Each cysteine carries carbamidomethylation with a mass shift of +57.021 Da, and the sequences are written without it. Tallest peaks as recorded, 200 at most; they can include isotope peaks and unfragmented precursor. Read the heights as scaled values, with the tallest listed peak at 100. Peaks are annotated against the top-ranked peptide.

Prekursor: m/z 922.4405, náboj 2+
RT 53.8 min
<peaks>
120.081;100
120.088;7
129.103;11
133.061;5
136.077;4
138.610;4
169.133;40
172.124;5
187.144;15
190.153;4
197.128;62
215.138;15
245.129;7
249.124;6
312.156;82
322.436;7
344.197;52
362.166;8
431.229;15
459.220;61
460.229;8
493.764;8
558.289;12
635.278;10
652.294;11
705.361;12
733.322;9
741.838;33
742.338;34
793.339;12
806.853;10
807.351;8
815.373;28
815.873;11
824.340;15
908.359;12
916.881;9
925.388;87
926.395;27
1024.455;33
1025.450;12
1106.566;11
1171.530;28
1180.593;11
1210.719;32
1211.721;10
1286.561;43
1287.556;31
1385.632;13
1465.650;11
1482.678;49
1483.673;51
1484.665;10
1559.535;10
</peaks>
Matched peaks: 120.081 -> Imm-F | 133.061 -> y1 | 187.144 -> a2 | 197.128 -> b2-H2O | 215.138 -> b2 | 245.129 -> int FP | 249.124 -> int TF | 312.156 -> int PVD | 344.197 -> b3-H2O | 459.220 -> int FPVD | 558.289 -> int PVDFV | 635.278 -> y5-NH3 | 652.294 -> y5 | 733.322 -> y13-NH3^2 | 741.838 -> y13^2 | 742.338 -> y13^2 iso1 | 806.853 -> y14-NH3^2 | 807.351 -> y14-NH3^2 iso1 | 815.373 -> y14^2 | 815.873 -> y14^2 iso1 | 824.340 -> y7 | 908.359 -> y8-NH3 | 925.388 -> y8 | 926.395 -> y8 iso1 | 1024.455 -> y9 | 1025.450 -> y9 iso1 | 1171.530 -> y10 | 1286.561 -> y11 | 1287.556 -> y11 iso1 | 1385.632 -> y12 | 1465.650 -> y13-NH3 | 1482.678 -> y13 | 1483.673 -> y13 iso1 | 1484.665 -> y13 iso2
Plausible peptides:
1. ITFPVDFVTGDKFDEN 99%
Formula: C85H122N18O28
Explained intensity: 81%
Backbone bonds with an ion: 10 of 15
Source protein: Phosphoglycerate kinase 2 (PGK2, P07205)
Position in protein: 280-295
Species: Homo sapiens
Precursor neutral mass: 1842.866 Da

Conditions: Origin (species): Homo sapiens. Fragmentation = HCD.